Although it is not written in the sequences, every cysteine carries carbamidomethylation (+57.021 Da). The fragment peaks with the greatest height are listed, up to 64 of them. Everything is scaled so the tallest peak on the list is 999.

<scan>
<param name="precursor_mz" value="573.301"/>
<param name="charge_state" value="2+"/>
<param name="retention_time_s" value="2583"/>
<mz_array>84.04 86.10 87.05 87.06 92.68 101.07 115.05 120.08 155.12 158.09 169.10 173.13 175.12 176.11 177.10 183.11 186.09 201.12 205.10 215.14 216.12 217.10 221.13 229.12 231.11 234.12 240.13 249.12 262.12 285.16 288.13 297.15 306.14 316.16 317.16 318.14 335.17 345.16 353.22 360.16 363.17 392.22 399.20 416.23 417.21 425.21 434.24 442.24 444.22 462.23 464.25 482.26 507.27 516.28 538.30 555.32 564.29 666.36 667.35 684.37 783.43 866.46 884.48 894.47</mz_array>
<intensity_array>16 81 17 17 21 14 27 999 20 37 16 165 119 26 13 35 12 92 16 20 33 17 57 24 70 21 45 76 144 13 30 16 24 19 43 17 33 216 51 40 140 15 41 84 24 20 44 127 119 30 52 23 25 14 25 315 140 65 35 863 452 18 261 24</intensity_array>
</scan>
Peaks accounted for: E-H2O immonium 84.04, L/I immonium 86.10, a2 87.06, b2 115.05, F immonium 120.08, y1-NH3 158.09, int. TV-CO 173.13, y1 175.12, int. GF-CO 177.10, int. TV-H2O 183.11, int. TV 201.12, int. GF 205.10, int. FT-CO 221.13, int. VE 229.12, int. FT-H2O 231.11, a3 234.12, int. FT 249.12, b3 262.12, int. GFT-H2O 288.13, int. GFT 306.14, a4 335.17, b4-H2O 345.16, b4 363.17, y7^2 392.22, y4-NH3 425.21, a5 434.24, y4 442.24, b5-H2O 444.22, b5 462.23, y9-H2O^2 507.27, y9^2 516.28, y5-NH3 538.30, y5 555.32, precursor-H2O^2 564.29, y6-H2O 666.36, y6 684.37, y7 783.43, y8 884.48
Candidates:
- GGFTVELN[-17.0265]GIR (prob. 70%)
Precursor neutral mass: 1144.587 Da

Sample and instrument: Enzymatic digestion was performed using trypsin. Precursors were fragmented using HCD.